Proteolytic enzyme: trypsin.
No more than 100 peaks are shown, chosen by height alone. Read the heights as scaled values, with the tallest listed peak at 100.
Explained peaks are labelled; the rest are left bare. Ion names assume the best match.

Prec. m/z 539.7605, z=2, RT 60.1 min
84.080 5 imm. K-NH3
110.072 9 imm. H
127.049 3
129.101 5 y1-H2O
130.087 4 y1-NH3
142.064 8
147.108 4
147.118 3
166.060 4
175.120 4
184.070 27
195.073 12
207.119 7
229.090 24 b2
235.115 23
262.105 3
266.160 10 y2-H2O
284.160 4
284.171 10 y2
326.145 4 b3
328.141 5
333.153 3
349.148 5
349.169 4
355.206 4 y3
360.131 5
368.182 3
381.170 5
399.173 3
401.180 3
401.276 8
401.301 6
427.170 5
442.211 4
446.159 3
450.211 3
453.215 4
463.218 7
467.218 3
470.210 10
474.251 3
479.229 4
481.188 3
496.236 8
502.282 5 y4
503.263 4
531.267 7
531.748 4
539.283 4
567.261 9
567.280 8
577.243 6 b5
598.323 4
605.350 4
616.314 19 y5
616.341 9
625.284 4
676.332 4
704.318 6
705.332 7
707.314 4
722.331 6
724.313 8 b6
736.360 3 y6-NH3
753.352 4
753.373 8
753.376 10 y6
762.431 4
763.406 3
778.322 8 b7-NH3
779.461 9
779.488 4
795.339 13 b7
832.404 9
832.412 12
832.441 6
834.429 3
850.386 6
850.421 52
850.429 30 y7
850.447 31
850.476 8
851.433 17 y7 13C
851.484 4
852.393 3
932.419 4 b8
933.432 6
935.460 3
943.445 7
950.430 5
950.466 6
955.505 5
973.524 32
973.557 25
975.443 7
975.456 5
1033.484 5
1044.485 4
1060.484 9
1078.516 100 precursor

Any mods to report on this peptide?
Yes, it bears carbamidomethylation on the N-terminus.

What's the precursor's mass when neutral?
1077.506 Da. Working: subtract the proton mass 1.00728 from the m/z, then multiply by 2.

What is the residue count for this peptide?
Length: 9 residues.

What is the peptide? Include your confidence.
[+57.0215]-GNPHNFAHK
Confidence in the match: good, 90%

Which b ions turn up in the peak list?
b2, b3, b5, b6, b7 and b8.

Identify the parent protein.
Heme oxygenase HugZ (hugZ, O25087, Helicobacter pylori), residues 242 to 250.

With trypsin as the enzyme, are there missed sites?
None.